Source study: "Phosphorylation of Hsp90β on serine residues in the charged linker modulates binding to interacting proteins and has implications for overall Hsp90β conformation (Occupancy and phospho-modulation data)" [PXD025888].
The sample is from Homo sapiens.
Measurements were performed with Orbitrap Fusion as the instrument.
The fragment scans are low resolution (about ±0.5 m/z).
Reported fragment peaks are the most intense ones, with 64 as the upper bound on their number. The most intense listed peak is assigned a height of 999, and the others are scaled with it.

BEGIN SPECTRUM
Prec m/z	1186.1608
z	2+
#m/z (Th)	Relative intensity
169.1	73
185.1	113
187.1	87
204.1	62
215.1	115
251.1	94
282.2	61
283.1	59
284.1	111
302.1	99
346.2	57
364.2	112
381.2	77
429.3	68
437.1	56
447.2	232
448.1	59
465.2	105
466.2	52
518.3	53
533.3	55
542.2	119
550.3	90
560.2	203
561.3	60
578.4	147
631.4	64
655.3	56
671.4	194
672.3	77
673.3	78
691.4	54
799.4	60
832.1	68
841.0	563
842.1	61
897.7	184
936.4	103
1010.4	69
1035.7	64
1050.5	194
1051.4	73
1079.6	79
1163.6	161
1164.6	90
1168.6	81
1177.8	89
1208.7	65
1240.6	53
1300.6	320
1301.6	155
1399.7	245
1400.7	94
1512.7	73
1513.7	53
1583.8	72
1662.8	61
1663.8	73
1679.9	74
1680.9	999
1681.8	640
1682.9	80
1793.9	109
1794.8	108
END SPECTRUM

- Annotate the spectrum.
  185.1 (y1 +R[Label:13C(6)15N(4)]) | 671.4 (y5) | 799.4 (y6 +Q) | 936.4 (y7 +H) | 1050.5 (y8 +N) | 1163.6 (y9 +I) | 1300.6 (y10 +H) | 1399.7 (y11 +V) | 1512.7 (y12 +I) | 1583.8 (y13 +A) | 1680.9 (y14 +P) | 841.0 (y14^2) | 1793.9 (y15 +L) | 897.7 (y15^2) | 1035.7 (y17^2 +YL) | 1079.6 (y18^2 +S) | 215.1 (b2 +TL) | 302.1 (b3 +S) | 465.2 (b4 +Y) | 578.4 (b5 +L) | 691.4 (b6 +L) | 1208.7 (b11) | 1662.8 (y14-18) | 1663.8 (y14-17) | 832.1 (y14-18^2) | 284.1 (b3-18) | 447.2 (b4-18) | 560.2 (b5-18) | 673.3 (b6-18) | 187.1 (a2) | 437.1 (a4) | 550.3 (a5) | 561.3 (b5-18 isotope) | 672.3 (y5 isotope) | 1051.4 (y8 isotope) | 1164.6 (y9 isotope) | 1301.6 (y10 isotope) | 1400.7 (y11 isotope) | 1513.7 (y12 isotope) | 1681.8 (y14 isotope) | 1794.8 (y15 isotope)

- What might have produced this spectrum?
  * TLSYLLPAIVHINHQPFLER[Label:13C(6)15N(4)]: 99%

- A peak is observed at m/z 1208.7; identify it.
  The identity of the m/z 1208.7 peak is b11: the first 11 residues (TLSYLLPAIVH), charge 1+.

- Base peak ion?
  m/z: 1680.9 | Ion: y14 | Description: the last 14 residues (PAIVHINHQPFLER), charge 1+

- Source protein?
  Probable ATP-dependent RNA helicase DDX5 (DDX5, P17844), residues 145 to 164.

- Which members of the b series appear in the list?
  b2, b3, b4, b5, b6 and b11.